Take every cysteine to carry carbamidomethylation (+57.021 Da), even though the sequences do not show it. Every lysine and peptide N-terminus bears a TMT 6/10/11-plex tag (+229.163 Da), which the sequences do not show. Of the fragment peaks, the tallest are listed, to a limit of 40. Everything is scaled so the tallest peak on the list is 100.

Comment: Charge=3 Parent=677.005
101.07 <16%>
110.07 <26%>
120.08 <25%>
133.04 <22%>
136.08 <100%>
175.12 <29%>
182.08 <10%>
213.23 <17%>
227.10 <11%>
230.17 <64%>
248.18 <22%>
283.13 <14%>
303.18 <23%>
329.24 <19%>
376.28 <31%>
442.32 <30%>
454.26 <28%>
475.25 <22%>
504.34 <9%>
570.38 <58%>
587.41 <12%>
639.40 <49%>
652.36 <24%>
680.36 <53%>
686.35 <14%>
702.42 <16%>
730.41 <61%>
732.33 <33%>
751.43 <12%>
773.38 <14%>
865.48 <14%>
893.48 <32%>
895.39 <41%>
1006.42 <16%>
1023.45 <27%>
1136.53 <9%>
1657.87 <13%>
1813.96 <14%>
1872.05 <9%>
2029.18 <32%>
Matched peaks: 101.07 -> Imm-Q; 133.04 -> Imm-C(cam); 136.08 -> Imm-Y; 175.12 -> y1; 230.17 -> tag ion; 303.18 -> y2; 329.24 -> b1; 442.32 -> b2; 570.38 -> b3; 702.42 -> a4; 730.41 -> b4; 732.33 -> y6; 865.48 -> a5; 893.48 -> b5; 895.39 -> y7; 1006.42 -> y8-NH3; 1023.45 -> y8; 1136.53 -> y9
Possible sequences: {"VIQCYIQYGNEEQR": "very strong"}
PTMs: only the fixed ones
Theoretical neutral mass: 2027.9938 Da
Intensity explained: 57%
Cleavages seen: 10 of 13
Source protein: Pumilio homolog 3 (PUM3, Q15397)
Location: 182-195
Protein's organism: Homo sapiens
Precursor neutral mass: 2027.993 Da

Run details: Organism(s): Homo sapiens. Digestion enzyme: trypsin. The mass spectrometer used for acquisition was Q Exactive HF-X. Fragments with a clear isotope pattern were recalculated as singly charged ions.